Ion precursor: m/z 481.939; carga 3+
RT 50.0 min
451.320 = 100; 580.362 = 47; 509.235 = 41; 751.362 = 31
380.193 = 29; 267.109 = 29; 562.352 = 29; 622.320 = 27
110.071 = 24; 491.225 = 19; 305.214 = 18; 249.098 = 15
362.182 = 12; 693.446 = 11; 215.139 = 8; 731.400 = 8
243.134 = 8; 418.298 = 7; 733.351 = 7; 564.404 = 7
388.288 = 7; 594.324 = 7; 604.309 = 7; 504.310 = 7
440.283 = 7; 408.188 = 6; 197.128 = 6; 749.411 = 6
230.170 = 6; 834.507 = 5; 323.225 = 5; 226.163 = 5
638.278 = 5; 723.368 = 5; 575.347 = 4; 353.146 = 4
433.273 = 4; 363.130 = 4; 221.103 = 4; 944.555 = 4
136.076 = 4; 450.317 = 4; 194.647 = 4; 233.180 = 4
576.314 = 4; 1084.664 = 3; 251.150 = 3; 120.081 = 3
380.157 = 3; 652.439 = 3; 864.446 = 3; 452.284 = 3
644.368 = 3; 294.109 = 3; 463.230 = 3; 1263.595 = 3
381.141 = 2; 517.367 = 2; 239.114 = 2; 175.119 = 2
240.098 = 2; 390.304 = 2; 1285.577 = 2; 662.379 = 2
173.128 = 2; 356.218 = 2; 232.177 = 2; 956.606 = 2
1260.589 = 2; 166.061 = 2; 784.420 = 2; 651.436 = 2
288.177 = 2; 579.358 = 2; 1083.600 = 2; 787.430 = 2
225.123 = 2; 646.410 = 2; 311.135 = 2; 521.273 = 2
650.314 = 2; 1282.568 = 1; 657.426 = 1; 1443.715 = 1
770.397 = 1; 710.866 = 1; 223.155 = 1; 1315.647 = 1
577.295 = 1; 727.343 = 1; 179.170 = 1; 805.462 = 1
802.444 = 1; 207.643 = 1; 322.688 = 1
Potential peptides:
1. EHLEIELEK(+304.21) (confidence 0.99)
Chemical formula: C58[13C]7H107N13[15N]2O21 | Share of listed intensity explained: 70% | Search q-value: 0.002 | From protein: Kinectin 1 (Ktn1, A0A8I6A4W2) | Position in protein: 1181-1189 | Taxon: Rattus norvegicus | Precursor neutral mass: 1442.795 Da
Fragment annotation: immonium H at 110.071, LE-CO internal at 215.139, HL-CO internal at 223.155, LE-H2O internal at 225.123, y1²⁺ at 226.163, a2 at 239.114, LE internal at 243.134, b2-H2O at 249.098, HL internal at 251.150, b2 at 267.109, intact tag at 305.214, LEI internal at 356.218, b3-H2O at 362.182, b3 at 380.193, y1 at 451.320, b4-H2O at 491.225, b4 at 509.235, y2-H2O at 562.352, y2 at 580.362, a5 at 594.324, b5-H2O at 604.309, b5 at 622.320, y3 at 693.446, a6 at 723.368, b6-H2O at 733.351, b6 at 751.362, y4-NH3 at 805.462, b7 at 864.446

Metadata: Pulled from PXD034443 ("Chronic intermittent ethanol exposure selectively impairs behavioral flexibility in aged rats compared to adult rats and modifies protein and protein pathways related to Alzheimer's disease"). Origin (species): Rattus norvegicus. Sample conditions: material: hippocampus; time: aged (70 weeks old at start); tmt mix: ethanol gavage and water gavage rats; fraction: 8. The enzyme used for digestion was trypsin. Mass spectrometer used: Q Exactive HF.